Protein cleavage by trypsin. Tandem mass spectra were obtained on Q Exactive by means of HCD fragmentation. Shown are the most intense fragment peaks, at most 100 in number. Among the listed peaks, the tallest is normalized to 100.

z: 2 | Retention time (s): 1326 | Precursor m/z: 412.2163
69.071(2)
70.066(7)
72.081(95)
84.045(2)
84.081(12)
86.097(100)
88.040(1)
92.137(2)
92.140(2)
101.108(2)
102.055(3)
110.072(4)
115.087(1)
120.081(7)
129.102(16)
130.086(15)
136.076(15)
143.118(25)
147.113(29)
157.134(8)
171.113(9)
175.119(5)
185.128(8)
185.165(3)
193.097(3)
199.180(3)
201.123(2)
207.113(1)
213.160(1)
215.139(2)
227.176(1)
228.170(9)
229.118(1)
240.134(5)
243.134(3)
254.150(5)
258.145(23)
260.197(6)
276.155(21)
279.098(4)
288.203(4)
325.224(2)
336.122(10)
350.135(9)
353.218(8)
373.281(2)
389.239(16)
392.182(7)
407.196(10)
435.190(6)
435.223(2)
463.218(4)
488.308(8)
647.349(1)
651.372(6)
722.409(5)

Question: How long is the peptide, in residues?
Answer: A total of 7 residues.

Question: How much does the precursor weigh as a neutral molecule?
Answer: The expression (m/z − 1.00728) × 2 evaluates to 822.418 Da.

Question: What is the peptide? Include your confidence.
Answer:
#1 LAC(triox)VIEK (90%)

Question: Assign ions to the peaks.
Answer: 72.081: Imm-V, 84.045: Imm-E-H2O, 84.081: Imm-K-NH3, 86.097: Imm-L/I, 101.108: Imm-K, 102.055: Imm-E, 129.102: y1-H2O, 130.086: y1-NH3, 147.113: y1, 157.134: a2, 185.128: b2, 185.165: VI-CO internal, 213.160: VI internal, 215.139: IE-CO internal, 243.134: IE internal, 258.145: y2-H2O, 276.155: y2, 336.122: b3, 389.239: y3, 407.196: a4, 435.190: b4, 488.308: y4

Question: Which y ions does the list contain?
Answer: y1, y2, y3 and y4.

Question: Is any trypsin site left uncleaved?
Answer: The peptide contains none.